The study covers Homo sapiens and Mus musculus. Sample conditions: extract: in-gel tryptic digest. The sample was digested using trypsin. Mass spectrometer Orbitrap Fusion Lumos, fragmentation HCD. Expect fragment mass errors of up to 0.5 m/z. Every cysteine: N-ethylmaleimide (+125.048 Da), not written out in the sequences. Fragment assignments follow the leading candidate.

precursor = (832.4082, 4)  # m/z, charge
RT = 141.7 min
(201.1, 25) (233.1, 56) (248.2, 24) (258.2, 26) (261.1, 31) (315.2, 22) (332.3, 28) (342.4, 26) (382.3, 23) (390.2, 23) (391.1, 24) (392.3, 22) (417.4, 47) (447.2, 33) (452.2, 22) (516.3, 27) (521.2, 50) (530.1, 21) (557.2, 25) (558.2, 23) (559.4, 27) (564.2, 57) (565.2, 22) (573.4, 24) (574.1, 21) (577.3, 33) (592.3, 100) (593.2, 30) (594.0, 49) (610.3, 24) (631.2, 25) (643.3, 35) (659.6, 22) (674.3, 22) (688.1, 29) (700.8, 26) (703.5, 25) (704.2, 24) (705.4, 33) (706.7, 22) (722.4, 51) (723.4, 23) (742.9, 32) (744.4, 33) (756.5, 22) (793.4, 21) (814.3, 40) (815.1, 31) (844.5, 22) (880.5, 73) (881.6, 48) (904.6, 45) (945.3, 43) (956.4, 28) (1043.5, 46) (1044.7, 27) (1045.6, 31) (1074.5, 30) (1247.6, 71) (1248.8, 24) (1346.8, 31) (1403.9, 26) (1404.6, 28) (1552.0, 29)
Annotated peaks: 559.4 y5+ | 722.4 y6+ | 793.4 y7+ | 880.5 y8+ | 1043.5 y9+ | 1346.8 y12+ | 261.1 b2+ | 521.2 b4+ | 592.3 b5+ | 705.4 b6+ | 417.4 b7++ | 258.2 y2-H2O+ | 233.1 a2+ | 674.3 b13++ or y12++ | 1247.6 y11+ or y24++ | 1403.9 y27++ or y13+ | 593.2 b5+ isotope | 723.4 y6+ isotope | 881.6 y8+ isotope | 1044.7 y9+ isotope
Possible sequences:
1. [Acetyl]-AFMEALQAGADISMIGQFGVGFYSAYLVAEK	uncertain